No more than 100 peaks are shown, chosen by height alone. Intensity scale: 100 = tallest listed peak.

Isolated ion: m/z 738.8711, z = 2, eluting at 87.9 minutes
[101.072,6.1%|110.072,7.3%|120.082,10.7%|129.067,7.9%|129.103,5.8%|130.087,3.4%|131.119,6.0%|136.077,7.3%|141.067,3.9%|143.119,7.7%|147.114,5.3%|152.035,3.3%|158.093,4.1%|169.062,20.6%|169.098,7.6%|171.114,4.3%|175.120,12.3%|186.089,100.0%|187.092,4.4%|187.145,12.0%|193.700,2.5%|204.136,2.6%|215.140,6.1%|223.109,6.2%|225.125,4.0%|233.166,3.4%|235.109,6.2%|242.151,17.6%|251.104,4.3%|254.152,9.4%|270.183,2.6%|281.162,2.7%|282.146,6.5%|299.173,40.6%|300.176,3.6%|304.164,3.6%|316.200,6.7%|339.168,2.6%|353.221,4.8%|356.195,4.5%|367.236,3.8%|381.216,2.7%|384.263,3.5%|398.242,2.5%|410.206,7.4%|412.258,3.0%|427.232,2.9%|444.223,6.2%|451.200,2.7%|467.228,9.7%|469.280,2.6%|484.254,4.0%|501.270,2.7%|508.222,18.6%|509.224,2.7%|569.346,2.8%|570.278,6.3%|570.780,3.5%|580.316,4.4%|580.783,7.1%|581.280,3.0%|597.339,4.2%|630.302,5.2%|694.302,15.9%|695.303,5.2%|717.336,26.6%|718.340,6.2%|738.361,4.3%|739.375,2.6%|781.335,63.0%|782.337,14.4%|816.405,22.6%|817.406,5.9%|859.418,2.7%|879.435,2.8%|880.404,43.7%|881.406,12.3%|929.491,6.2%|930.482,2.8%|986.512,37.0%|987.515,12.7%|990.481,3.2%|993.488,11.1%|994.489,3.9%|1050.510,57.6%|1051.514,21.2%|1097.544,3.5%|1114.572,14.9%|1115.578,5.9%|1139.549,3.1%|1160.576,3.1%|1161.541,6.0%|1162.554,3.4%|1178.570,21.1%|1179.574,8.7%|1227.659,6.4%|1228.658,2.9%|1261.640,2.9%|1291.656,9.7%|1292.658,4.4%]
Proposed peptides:
#1 GQLQGLVSWGM(+15.99)ER (0.99)
Mods: oxidation on M11; Chemical formula: C63H101N19O20S; Matched intensity: 79%; Source protein: Kallikrein-14 (KLK14, Q9P0G3); Location: 228-240; Protein's organism: Homo sapiens; Stretches of unproven order: G1-Q2
Peak annotations: 186.089 is b(2) | 781.335 is y(6) | 1050.510 is y(9) | 880.404 is y(7) | 299.173 is b(3) | 986.512 is y(9)-CH4SO | 717.336 is y(6)-CH4SO | 816.405 is y(7)-CH4SO | 1051.514 is y(9) M+1 | 1178.570 is y(10) | 169.062 is b(2)-NH3 | 508.222 is y(4) | 242.151 is internal QL | 694.302 is y(5) | 1114.572 is y(10)-CH4SO | 782.337 is y(6) M+1 | 987.515 is y(9)-CH4SO M+1 | 881.406 is y(7) M+1 | 175.120 is y(1) | 993.488 is y(8) | 467.228 is b(5)-NH3 | 1291.656 is y(11) | 1179.574 is y(10) M+1 | 143.119 is internal GL-CO | 410.206 is b(4)-NH3 | 580.783 is y(10)-H2O++ | 282.146 is b(3)-NH3 | 1227.659 is y(11)-CH4SO | 444.223 is y(4)-CH4SO | 718.340 is y(6)-CH4SO M+1 | 929.491 is y(8)-CH4SO | 101.072 is Q immonium | 1161.541 is y(10)-NH3 | 817.406 is y(7)-CH4SO M+1 | 1115.578 is y(10)-CH4SO M+1 | 695.303 is y(5) M+1 | 630.302 is y(5)-CH4SO | 1292.658 is y(11) M+1 | 580.316 is b(6)-NH3 | 187.092 is b(2) M+1 | 171.114 is internal GL | 597.339 is b(6) | 158.093 is a(2) | 484.254 is b(5) | 994.489 is y(8) M+1 | 304.164 is y(2) | 300.176 is b(3) M+1 | 1162.554 is y(10)-NH3 M+1 | 412.258 is internal LQGL | 581.280 is y(10)-H2O++ M+1 | 1228.658 is y(11)-CH4SO M+1 | 427.232 is b(4) | 569.346 is a(6) | 451.200 is y(3) | 509.224 is y(4) M+1 | 281.162 is b(3)-H2O | 270.183 is internal GLV | 398.242 is internal QGLV

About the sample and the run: The sample analysed here came from Homo sapiens. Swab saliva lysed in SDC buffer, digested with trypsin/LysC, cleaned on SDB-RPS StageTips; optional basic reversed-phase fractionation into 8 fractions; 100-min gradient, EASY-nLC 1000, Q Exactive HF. Digestion was done with trypsin. Fragmentation type: HCD.